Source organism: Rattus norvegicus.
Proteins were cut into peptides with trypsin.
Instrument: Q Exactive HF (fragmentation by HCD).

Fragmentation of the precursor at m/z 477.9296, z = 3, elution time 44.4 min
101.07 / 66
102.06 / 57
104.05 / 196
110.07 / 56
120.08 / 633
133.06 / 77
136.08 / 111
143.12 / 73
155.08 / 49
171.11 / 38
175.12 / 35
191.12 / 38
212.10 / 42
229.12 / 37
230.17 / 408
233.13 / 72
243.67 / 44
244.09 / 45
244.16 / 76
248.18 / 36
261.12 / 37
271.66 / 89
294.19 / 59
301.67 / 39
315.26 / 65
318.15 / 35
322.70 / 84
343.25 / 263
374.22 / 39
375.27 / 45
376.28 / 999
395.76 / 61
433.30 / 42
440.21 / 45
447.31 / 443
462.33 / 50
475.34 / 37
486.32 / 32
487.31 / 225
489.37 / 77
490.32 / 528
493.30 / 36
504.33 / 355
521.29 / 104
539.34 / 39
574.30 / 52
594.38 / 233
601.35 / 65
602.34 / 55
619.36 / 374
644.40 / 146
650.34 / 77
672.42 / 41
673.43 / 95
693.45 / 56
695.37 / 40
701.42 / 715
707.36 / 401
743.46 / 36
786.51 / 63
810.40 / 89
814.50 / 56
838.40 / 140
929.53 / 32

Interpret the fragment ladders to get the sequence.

The precursor appears at m/z 477.9296 with charge 3+; its neutral mass is 1430.767 Da.

The y series is read from the C-terminus and starts from water plus a proton (19.018):
y1 376.28: +357.26 = K(+229.16)
y2 447.31: +71.03 = A
y3 594.38: +147.07 = F
Last y ion to whole peptide (MH+): 837.39 = an open gap

b ladder, read from the N-terminal end, beginning with a proton (1.007):
b2 374.22: +373.21 = a gap (could be G + S, after taking off the terminal +229.16, in either order)
b3 521.29: +147.07 = F
b4 650.34: +129.05 = E
b5 707.36: +57.02 = G
b6 838.40: +131.04 = M
Between the last b ion and the whole peptide (MH+ - H2O): 575.36 = an open gap

Together the steps give (373.21 Da)FEGMFAK(+229.16), with each open stretch written as its mass.

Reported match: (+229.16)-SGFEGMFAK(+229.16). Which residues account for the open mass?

Gap 373.21 -> (+229.16)-SG (373.216)
The whole peptide comes to 1430.763 Da, against 1430.767 measured.

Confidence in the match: firm, 99%
Marked peaks:
  102.06 E immonium
  104.05 M immonium
  120.08 F immonium
  230.17 whole tag
  374.22 b2
  376.28 y1
  447.31 y2
  493.30 a3
  521.29 b3
  594.38 y3
  650.34 b4
  707.36 b5
  810.40 a6
  838.40 b6
Probable second peptide in the scan: (+229.16)-LFPGGLDQK(+229.16)/3 at m/z 478.29, with b2 490.32, y2 504.33, y3 619.36, b5 701.42, b6 814.50, b7 929.53